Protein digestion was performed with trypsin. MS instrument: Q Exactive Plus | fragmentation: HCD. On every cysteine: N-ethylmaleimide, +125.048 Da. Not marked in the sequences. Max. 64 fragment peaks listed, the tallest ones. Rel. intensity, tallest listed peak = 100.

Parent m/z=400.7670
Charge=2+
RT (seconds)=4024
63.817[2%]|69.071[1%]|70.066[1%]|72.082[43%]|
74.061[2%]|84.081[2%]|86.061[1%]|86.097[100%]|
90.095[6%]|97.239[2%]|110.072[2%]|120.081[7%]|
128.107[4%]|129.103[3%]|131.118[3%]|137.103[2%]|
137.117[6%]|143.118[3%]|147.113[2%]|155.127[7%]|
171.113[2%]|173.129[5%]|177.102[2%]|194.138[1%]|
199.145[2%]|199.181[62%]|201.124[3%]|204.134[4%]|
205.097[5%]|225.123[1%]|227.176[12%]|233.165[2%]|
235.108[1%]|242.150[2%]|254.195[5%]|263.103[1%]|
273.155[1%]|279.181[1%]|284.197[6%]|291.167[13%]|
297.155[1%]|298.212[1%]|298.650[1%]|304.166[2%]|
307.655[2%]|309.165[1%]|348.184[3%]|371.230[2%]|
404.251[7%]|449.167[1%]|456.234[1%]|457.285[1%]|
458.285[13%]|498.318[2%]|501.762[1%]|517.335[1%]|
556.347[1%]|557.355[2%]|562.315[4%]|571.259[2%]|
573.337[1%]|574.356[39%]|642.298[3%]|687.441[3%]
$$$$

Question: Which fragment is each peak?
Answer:
y1 +K: 147.11
y2 +G: 204.13
y3 +S: 291.17
y4 +I: 404.25
y5 +I: 517.34
y6 +G: 574.36
y7 +I: 687.44
b2 +LI: 227.18
b3 +G: 284.20
y1-H2O: 129.10
y3-H2O: 273.16
y6-H2O: 556.35
a2: 199.18
int(IG-CO): 143.12
int(IG): 171.11
int(IS-CO): 173.13
int(IS): 201.12
int(GIIS): 371.23
imm(K-NH3): 84.08
imm(L/I): 86.10

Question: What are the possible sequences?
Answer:
#1 LIGIISGK | 99%